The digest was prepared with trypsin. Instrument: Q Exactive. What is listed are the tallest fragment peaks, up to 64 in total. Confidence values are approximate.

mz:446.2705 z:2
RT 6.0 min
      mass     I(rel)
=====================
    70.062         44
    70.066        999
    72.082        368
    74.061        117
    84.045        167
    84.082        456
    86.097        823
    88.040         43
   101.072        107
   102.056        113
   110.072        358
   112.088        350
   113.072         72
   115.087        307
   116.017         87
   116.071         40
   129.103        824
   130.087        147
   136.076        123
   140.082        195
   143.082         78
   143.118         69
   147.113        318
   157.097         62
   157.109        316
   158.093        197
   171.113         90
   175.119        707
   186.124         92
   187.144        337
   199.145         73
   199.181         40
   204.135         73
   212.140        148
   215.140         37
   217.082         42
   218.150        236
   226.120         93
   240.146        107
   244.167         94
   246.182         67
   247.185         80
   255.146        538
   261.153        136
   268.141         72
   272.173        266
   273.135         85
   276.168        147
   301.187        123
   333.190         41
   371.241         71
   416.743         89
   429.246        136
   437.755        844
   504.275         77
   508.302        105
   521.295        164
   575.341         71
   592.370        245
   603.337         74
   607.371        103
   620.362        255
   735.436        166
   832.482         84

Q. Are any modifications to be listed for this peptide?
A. No modifications to list.

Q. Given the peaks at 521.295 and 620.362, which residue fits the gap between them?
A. Between the peaks lies a gap of 99.067, matching valine (V), for which the residue mass is 99.068.

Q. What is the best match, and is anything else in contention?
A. RVQHVPR
Reliability: 0.95

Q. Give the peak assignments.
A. 175.119 is y1 | 272.173 is y2 | 371.241 is y3 | 508.302 is y4 | 735.436 is y6 | 521.295 is b4 | 261.153 is b4^2+ | 620.362 is b5 | 157.109 is y1-H2O | 158.093 is y1-NH3 | 255.146 is y2-NH3 | 504.275 is b4-NH3 | 603.337 is b5-NH3 | 592.370 is a5 | 437.755 is prec-NH3^2+ | 70.066 is imm P | 72.082 is imm V | 84.045 is imm Q-NH3 | 101.072 is imm Q | 110.072 is imm H | 112.088 is imm R-NH3

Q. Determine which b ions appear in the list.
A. b4 and b5.

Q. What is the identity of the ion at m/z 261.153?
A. The peak at m/z 261.153 belongs to b4^2+, i.e. the first 4 residues (RVQH), charge 2+.